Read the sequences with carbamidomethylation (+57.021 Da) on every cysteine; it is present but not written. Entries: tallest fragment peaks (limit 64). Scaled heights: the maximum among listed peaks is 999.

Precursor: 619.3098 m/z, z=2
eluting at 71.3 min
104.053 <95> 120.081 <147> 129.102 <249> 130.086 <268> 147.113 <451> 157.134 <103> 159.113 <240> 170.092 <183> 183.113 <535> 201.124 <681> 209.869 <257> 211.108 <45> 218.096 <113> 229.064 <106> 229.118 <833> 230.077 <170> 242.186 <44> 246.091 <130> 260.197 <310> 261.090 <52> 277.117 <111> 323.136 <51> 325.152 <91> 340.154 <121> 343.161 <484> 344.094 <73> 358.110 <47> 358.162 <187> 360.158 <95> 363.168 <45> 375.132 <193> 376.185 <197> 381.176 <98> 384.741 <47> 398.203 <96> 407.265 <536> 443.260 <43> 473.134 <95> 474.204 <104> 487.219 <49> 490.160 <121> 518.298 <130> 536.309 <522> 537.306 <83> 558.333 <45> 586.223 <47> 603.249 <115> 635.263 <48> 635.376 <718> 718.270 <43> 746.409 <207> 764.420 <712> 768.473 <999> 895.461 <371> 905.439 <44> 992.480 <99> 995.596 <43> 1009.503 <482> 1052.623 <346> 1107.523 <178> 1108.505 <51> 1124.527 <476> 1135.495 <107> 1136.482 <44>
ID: LDNMEVEFLK
Assignment confidence: 0.99
PTMs: none | Chemical formula: C55H88N12O18S | Calculated mass: 1236.6060 Da | Precursor mass error: -0.8 ppm | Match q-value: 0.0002 | Protein match: Ribonuclease J (rnj, Q18BF6) | Residues: 131-140 | Neutral mass: 1236.605 Da
Fragment assignments:
m/z 104.05: Imm-M
m/z 120.08: Imm-F
m/z 129.10: y1-H2O
m/z 130.09: y1-NH3
m/z 147.11: y1
m/z 201.12: a2
m/z 211.11: b2-H2O
m/z 218.10: int(NM-CO)
m/z 229.12: b2
m/z 230.08: int(DN)
m/z 242.19: y2-H2O
m/z 246.09: int(NM)
m/z 260.20: y2
m/z 261.09: int(ME)
m/z 277.12: int(EF)
m/z 325.15: b3-H2O
m/z 343.16: b3
m/z 358.16: int(EVE)
m/z 360.16: int(MEV)
m/z 375.13: int(NME)
m/z 376.19: int(VEF)
m/z 407.27: y3
m/z 474.20: b4
m/z 490.16: int(DNME)
m/z 518.30: y4-H2O
m/z 536.31: y4
m/z 586.22: b5-NH3
m/z 603.25: b5
m/z 635.38: y5
m/z 746.41: y6-H2O
m/z 764.42: y6
m/z 895.46: y7
m/z 992.48: y8-NH3
m/z 1009.50: y8
m/z 1124.53: y9
Likely interfering peptide: SVGGGLPLGAVVGR, charge 2, m/z 619.86; its peaks: y6 558.33, y8 768.47, y11 995.60, y12 1052.62

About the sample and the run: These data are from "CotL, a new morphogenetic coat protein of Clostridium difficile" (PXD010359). The biological source of the sample is Clostridioides difficile 630. Experimental condition: strain: 630; material: spores; extract: total spore proteins, urea 8 M. Proteolysis was carried out with trypsin. Instrument and fragmentation method: Q Exactive HF, HCD.